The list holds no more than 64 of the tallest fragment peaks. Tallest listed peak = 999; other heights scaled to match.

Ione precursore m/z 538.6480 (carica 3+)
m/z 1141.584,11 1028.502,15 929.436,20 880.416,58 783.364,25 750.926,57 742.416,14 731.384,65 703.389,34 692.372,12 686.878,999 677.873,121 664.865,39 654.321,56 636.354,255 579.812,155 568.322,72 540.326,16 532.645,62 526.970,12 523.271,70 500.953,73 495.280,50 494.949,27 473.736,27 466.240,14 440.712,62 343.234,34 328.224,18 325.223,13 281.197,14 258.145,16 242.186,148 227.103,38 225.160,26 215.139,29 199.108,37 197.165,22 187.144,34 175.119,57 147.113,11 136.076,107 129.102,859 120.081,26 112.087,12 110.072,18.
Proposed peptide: LKTLLVNNNRIC[+57.0215]R
Est. probability: 99%
Elemental formula: C68H124N24O19S; Calculated mass: 1612.9195 Da; Intensity explained: 57%; Protein: U2 small nuclear ribonucleoprotein A' (SNRPA1, P09661); Protein positions: 66-78; Organism: Homo sapiens; Neutral mass: 1612.922 Da
Interpreted peaks:
112.09 → imm(R-NH3)
175.12 → y1
187.14 → int TL-CO
215.14 → int TL
225.16 → b2-NH3
242.19 → b2
325.22 → b3-H2O
328.22 → int TLL
343.23 → b3
473.74 → y7²⁺
500.95 → y12³⁺
523.27 → y8²⁺
532.65 → precursor-H2O³⁺
579.81 → y9²⁺
636.35 → y10²⁺
677.87 → y11-H2O²⁺
686.88 → y11²⁺
742.42 → y12-NH3²⁺
750.93 → y12²⁺
929.44 → y7-NH3
1028.50 → y8-NH3
1141.58 → y9-NH3

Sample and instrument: The biological material was derived from Homo sapiens. The sample: strain: K562; material: nuclear fraction; extract: total protein; method: nanoLC-MS/MS Q Exactive Plus, data-dependent; fraction: unfractionated. Protease used: trypsin. The fragmentation method was HCD.